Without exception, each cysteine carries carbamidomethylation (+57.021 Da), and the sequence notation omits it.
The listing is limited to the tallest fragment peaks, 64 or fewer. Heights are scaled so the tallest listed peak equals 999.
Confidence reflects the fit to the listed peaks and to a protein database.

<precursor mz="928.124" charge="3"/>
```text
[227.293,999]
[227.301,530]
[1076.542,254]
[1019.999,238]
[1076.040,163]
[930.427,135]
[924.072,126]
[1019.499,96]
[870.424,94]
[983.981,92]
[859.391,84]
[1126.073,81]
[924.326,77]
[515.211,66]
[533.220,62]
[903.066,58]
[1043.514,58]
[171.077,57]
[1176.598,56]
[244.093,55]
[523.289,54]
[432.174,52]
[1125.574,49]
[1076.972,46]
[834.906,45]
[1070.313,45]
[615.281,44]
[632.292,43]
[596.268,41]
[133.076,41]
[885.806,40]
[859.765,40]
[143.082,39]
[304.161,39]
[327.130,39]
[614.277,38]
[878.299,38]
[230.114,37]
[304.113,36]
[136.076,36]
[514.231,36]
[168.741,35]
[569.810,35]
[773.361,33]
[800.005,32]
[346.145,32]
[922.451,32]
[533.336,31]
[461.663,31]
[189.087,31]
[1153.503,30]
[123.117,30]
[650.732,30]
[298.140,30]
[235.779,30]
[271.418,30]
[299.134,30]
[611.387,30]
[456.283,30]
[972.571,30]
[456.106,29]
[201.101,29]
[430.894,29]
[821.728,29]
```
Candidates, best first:
1. STQDTVIALDALSAYW[Trp->Kynurenin]IASHTTEER, probability 0.35
2. other, probability 0.65
Fragment assignments: 136.076 imm(Y); 171.077 b2-18; 189.087 b2; 299.134 b3-18; 304.161 y2; 432.174 b4; 515.211 b5-18; 533.220 b5; 614.277 b6-18; 632.292 b6; 859.391 y7; 922.451 prec-17^3; 930.427 y8; 983.981 y17^2; 1019.499 y18^2; 1043.514 y9; 1076.040 y19^2; 1076.542 y19^2 isotope; 1125.574 y20^2; 1126.073 y20^2 isotope

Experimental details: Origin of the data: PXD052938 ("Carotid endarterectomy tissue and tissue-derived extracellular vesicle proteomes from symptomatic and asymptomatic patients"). Organism of origin: Homo sapiens. The protease here was trypsin. Spectra were acquired by HCD fragmentation; the instrument was Orbitrap Exploris 480.